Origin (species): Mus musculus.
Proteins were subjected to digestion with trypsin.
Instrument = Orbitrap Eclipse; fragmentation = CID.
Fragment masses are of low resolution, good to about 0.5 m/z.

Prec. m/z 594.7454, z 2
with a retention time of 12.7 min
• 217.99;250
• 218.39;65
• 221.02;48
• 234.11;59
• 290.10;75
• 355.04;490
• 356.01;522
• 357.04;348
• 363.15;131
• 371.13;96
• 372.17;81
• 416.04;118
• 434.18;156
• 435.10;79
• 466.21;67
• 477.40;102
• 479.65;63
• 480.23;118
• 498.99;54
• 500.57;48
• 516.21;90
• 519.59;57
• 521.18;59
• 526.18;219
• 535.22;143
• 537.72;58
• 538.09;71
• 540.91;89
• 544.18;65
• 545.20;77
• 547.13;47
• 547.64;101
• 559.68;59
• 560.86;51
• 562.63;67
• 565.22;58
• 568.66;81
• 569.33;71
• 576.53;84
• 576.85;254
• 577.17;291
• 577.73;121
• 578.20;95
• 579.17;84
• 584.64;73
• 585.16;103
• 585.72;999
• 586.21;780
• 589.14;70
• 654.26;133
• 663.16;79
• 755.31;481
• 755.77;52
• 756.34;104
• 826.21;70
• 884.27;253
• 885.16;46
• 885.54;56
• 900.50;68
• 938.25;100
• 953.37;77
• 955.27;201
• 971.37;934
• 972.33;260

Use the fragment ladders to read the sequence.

Charge 2+ and m/z 594.7454 put the neutral mass of the precursor at 1187.476 Da.

y ions, from the C-terminus, starting at water plus a proton (19.018):
y2 234.11: +215.09 = a mass that would fit K/Q + S, or N + T
y3 363.15: +129.04 = E
y4 526.18: +163.03 = Y
y5 654.26: +128.08 = K/Q
y6 755.31: +101.05 = T
y7 884.27: +128.96 = E
y8 971.37: +87.10 = S
Spacing between the final y ion and MH+: 217.11 = a mass that would fit C(+57.02) + G

b ladder as read from the N-terminus, with a proton (1.007) as the base:
b2 217.99: +216.98 = a mass that would fit C(+57.02) + G
b4 434.18: +216.19 = a mass that would fit D + T, or E + S
b5 535.22: +101.04 = T
b6 663.16: +127.94 = K/Q
b7 826.21: +163.05 = Y
b8 955.27: +129.06 = E
What remains between the final b ion and the whole peptide (MH+, less water)? 215.20 = a mass that would fit K/Q + S, or N + T

Sequence with mass gaps: [216.98 Da]SET(K/Q)YE[215.09 Da].

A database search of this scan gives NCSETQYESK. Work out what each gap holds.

The gap of 216.98 is NC, calculated 217.052.
The gap of 215.09 is SK, calculated 215.127.
Total: 1187.476 Da calculated, 1187.476 Da from the precursor.

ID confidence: confident
Assignments:
585.72  precursor-H2O++
971.37  y8
755.31  y6
972.33  y8 M+1
884.27  y7
217.99  b2
526.18  y4
955.27  b8
434.18  b4
535.22  b5
654.26  y5
363.15  y3
416.04  b4-H2O
938.25  b8-NH3
663.16  b6
953.37  y8-H2O
826.21  b7
234.11  y2
537.72  y9++
885.16  y7 M+1